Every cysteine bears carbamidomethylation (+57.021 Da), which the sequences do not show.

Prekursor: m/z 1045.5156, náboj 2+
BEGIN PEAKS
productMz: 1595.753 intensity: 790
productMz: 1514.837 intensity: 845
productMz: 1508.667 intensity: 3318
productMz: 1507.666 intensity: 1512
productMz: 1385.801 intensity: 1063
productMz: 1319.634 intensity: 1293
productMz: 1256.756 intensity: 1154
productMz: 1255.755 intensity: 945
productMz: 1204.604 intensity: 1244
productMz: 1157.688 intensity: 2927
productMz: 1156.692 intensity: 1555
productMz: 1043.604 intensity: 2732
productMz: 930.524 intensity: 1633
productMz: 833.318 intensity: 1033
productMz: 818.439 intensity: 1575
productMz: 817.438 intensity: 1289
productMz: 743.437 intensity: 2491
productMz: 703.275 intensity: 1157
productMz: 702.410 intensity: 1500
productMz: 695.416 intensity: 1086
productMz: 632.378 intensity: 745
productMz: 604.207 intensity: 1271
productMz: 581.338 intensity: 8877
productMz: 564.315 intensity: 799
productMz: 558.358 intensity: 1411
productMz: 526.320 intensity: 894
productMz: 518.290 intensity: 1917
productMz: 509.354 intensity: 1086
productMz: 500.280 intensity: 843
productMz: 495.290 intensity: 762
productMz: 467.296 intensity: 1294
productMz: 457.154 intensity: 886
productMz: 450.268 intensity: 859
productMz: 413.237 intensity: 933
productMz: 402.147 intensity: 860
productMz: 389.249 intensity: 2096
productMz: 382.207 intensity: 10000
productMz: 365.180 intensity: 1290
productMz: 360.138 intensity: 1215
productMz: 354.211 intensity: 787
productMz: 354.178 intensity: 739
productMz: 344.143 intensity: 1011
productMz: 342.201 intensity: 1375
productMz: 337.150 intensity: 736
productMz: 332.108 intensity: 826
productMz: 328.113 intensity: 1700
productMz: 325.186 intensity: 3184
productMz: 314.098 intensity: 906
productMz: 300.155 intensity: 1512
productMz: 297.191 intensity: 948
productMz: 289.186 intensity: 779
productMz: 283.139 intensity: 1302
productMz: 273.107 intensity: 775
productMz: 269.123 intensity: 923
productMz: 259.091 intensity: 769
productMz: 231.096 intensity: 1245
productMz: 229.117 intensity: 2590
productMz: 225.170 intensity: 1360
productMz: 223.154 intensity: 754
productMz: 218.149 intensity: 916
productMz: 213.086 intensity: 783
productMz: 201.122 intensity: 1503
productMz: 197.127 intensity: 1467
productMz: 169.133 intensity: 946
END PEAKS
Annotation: 218.149 (y2), 289.186 (y3), 558.358 (y6), 695.416 (y7), 1204.604 (y11), 1319.634 (y12), 1595.753 (y14), 197.127 (b2), 325.186 (b3), 382.207 (b4), 495.290 (b5), 201.122 (y2-NH3), 365.180 (b4-NH3), 169.133 (a2), 297.191 (a3), 354.211 (a4), 467.296 (a5), 300.155 (int GIE)
Peptide candidates:
  (+26)-IGQGIEFDYSCVHGVLAAK [highly likely]
Mods: an acetaldehyde adduct on the N-terminus
Precursor mass error: -6.5 ppm
Intensity explained: 32%
Bonds covered: 10 of 18
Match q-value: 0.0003
Precursor neutral mass: 2089.017 Da
Stretches of unproven order: I1-G2, E6-F7, Y9-V12, G14-L16, A18-K19

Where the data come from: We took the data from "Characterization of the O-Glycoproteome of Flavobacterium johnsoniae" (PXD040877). This one is from Flavobacterium johnsoniae UW101. Sample conditions: strain: UW101; material: soluble fraction; extract: SDS-PAGE gel bands, trypsin digest. Enzyme used for proteolysis: trypsin. Instrument: Orbitrap Fusion Lumos.